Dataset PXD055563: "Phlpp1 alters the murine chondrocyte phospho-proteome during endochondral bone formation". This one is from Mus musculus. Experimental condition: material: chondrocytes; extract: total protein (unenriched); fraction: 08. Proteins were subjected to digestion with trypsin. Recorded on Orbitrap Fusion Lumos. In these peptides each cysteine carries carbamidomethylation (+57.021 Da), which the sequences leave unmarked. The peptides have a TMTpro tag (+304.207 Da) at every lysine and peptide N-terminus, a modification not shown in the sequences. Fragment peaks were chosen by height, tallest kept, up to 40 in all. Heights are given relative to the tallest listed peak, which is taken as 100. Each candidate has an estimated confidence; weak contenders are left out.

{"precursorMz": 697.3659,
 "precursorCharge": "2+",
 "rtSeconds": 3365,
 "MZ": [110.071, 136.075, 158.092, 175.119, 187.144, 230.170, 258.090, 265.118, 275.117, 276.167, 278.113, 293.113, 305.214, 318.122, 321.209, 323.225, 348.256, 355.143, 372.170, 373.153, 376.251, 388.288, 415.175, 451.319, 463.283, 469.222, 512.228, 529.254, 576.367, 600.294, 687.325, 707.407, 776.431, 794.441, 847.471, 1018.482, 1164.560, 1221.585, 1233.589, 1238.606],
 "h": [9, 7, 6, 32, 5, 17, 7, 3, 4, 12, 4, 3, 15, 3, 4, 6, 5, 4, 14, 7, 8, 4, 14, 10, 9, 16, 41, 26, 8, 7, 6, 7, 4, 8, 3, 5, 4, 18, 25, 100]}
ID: ASLMSAPPCR, high, 99%
Mods: only the fixed ones | Calculated monoisotopic mass: 1392.7178 Da | Intensity explained: 43% | Protein: Myoferlin (Myof, Q69ZN7)
Explained peaks:
512.228  y4-NH3+
175.119  y1+
529.254  y4+
305.214  intact tag
415.175  y3-NH3+
463.283  b2+
576.367  b3+
376.251  b1+
794.441  b5+
707.407  b4+
600.294  y5+
687.325  y6+
158.092  y1-NH3+
1018.482  y9+
348.256  a1+
355.143  internal PPC
776.431  b5-H2O+
318.122  y2-NH3+
847.471  b6-H2O+